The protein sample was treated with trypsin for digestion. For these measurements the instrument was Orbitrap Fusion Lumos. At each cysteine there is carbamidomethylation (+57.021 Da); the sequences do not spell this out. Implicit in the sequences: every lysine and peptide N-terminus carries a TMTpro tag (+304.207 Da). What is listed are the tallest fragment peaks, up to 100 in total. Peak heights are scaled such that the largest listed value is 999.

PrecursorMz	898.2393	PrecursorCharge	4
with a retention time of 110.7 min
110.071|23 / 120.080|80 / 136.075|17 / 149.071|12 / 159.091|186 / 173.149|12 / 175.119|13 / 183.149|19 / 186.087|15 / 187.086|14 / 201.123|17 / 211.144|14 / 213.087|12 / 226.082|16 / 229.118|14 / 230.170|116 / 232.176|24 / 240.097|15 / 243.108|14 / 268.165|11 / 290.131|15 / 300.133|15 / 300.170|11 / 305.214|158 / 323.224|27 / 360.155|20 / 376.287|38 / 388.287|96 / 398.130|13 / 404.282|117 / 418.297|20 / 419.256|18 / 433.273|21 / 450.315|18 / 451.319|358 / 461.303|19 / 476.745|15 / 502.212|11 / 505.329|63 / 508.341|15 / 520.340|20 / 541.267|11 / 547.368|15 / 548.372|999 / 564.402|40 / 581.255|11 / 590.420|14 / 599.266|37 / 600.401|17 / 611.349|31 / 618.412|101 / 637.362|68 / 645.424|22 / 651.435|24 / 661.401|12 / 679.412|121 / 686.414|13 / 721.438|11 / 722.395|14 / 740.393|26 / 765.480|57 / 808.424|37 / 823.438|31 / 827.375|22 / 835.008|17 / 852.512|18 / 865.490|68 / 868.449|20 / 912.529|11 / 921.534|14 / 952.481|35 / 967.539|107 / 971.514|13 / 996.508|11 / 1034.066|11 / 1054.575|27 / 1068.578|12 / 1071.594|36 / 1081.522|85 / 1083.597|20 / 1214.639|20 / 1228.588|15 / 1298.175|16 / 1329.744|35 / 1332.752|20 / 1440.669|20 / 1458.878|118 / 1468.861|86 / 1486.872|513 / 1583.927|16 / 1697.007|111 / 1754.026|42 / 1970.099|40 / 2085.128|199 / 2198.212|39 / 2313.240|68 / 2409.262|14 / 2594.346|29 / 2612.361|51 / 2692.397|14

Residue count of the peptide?
It contains 24 residues.

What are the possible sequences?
{"VTLFSDSKPLGSEDIDNQGLWMPK": "99%"}

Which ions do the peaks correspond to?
[(120.080, "imm(F)"), (159.091, "imm(W)"), (183.149, "int. PL-CO"), (186.087, "int. QG"), (201.123, "int. DI-CO"), (211.144, "int. PL"), (229.118, "int. DI"), (243.108, "int. NQ"), (268.165, "int. PLG"), (300.170, "int. LW"), (305.214, "whole tag"), (376.287, "a1"), (404.282, "b1"), (451.319, "y1"), (505.329, "b2"), (520.340, "int. SK"), (548.372, "y2"), (590.420, "a3"), (599.266, "int. PLGSED"), (600.401, "b3-H2O"), (618.412, "b3"), (661.401, "y3-H2O"), (679.412, "y3"), (722.395, "int. SDSK"), (765.480, "b4"), (852.512, "b5"), (865.490, "y4"), (912.529, "b12-NH3 2+"), (967.539, "b6"), (1034.066, "b14-H2O 2+"), (1054.575, "b7"), (1298.175, "b19-NH3 2+"), (1458.878, "a8"), (1468.861, "b8-H2O"), (1486.872, "b8"), (1583.927, "b9"), (1697.007, "b10"), (1754.026, "b11"), (1970.099, "b13"), (2085.128, "b14"), (2198.212, "b15"), (2313.240, "b16"), (2409.262, "b17-H2O"), (2594.346, "b19-H2O"), (2612.361, "b19")]